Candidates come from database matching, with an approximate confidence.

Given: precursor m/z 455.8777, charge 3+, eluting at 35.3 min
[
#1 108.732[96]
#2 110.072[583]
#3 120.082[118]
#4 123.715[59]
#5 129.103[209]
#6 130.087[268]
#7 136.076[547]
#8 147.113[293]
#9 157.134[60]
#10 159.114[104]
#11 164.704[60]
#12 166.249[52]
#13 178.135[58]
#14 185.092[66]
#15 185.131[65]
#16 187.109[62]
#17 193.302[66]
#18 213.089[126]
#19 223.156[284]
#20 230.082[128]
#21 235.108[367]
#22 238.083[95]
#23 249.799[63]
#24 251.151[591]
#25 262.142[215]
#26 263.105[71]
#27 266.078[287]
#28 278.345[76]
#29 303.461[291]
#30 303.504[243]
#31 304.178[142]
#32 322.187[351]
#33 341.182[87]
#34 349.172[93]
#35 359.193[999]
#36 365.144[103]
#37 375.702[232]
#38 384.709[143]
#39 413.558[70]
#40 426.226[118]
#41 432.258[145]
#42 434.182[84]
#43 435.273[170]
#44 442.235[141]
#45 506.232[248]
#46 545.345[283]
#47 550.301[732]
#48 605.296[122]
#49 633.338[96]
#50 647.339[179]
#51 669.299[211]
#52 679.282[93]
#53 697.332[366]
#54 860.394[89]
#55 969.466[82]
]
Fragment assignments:
imm. H	110.072
y1-H2O	129.103
y1-NH3	130.087
imm. Y	136.076
y1	147.113
int(LA-CO)	157.134
int(PD-CO)	185.092
int(LA)	185.131
int(PD)	213.089
a2	223.156
b2	251.151
y2	262.142
b3-H2O	304.178
b3	322.187
y3-H2O	341.182
b6 2+	349.172
y3	359.193
b4	435.273
y4	506.232
b5	550.301
y5-CH4SO	605.296
b6-CH4SO	633.338
y5	669.299
b6	697.332
b7	860.394
Peptide: HLALDM(ox)YM(ox)PDK
How sure: 99%
PTMs: oxidation on M6 and oxidation on M8
Molecular formula: C59H92N14O19S2
Cleavages seen: 9 of 10
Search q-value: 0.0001
Measured neutral mass: 1364.611 Da
Stretches of unproven order: H1-L2

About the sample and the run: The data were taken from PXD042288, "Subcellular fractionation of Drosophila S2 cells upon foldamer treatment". Sample organism: Drosophila melanogaster. The study examines how synthetic foldamers that mimic double-stranded DNA affect the chromatin-bound proteome, with a focus on interference with the origin recognition complex. Drosophila cells were grown with 10 µM foldamer or without foldamer for 48 h, then separated into subcellular fractions for proteomic comparison. The sample was digested using trypsin. Fragment spectra were generated by HCD and measured on Q Exactive HF.